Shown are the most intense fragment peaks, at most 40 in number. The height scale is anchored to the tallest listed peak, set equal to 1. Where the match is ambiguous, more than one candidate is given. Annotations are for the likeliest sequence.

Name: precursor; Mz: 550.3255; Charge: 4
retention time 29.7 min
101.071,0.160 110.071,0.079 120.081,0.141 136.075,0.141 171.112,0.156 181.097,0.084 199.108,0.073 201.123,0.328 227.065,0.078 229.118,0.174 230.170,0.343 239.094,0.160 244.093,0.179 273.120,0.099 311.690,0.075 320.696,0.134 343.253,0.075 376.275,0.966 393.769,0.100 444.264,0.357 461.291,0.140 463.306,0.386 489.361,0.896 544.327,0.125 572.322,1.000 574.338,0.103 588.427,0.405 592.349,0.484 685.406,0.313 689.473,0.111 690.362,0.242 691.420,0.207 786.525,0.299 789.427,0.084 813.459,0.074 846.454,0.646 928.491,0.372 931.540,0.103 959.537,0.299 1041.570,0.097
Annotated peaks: y1 = 376.28 | y2 = 489.36 | y3 = 588.43 | y4 = 689.47 | y5 = 786.53 | y5++ = 393.77 | b2 = 444.26 | b3 = 572.32 | b4 = 685.41 | b5 = 813.46 | b6 = 928.49 | b7 = 1041.57 | a3 = 544.33 | internal PT-CO = 171.11 | internal PT-H2O = 181.10 | internal PT = 199.11 | internal VT = 201.12 | internal DI = 229.12 | internal DQ = 244.09 | internal TGN = 273.12 | imm. Q = 101.07 | whole tag = 230.17
Rank 1: [TMT6plex]-VDQIQDIVTGNPTVIK[TMT6plex] (confidence 99%)
Modifications: a TMT 6/10/11-plex tag on the N-terminus and a TMT 6/10/11-plex tag on K16; Elemental formula: C92[13C]8H170N22[15N]2O30; Calculated monoisotopic mass: 2197.2724 Da; Explained intensity: 65%; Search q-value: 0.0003; Residues the ladder does not order: V1-D2, V8-N11

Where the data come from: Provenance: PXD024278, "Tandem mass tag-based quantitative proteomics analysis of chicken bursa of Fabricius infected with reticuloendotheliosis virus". Source species: Gallus gallus. Bursa ground in liquid nitrogen, TCA/acetone precipitation, SDS lysis, trypsin digestion, TMT labelling and pooling, high-pH reversed-phase fractionation into 6 fractions; nanoLC (EASY-nLC 1000) Q Exactive Plus DDA. Recorded for this sample: strain: specific-pathogen-free chicken; material: bursa of Fabricius; fraction: 5. The protease used was trypsin. Instrument = Q Exactive Plus; fragmentation = HCD.